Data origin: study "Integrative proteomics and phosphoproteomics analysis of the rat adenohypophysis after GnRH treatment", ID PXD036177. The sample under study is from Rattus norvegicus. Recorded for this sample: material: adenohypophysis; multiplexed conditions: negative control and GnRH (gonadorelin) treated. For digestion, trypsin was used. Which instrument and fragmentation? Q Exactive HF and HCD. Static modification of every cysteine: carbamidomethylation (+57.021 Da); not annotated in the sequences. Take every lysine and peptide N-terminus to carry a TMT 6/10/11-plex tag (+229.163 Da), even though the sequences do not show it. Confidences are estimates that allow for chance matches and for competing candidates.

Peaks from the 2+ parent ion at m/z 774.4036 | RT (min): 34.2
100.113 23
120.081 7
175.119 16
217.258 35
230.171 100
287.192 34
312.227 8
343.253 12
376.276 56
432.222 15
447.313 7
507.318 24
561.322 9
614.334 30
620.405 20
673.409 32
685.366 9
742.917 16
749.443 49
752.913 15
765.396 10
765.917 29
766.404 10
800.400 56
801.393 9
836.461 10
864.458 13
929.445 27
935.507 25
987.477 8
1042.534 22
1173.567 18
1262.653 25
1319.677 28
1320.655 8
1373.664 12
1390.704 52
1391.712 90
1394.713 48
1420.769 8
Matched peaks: 230.171 [intact tag]; 175.119 [y1]; 432.222 [y3]; 343.253 [b1]; 1373.664 [b10]; 765.396 [precursor-18(2+)]; 561.322 [b3]; 987.477 [y8]
Candidates:
1) LMSPTLEDQER | about even, 50%
2) something unlisted | about even, 50%
Observed mass: 1546.793 Da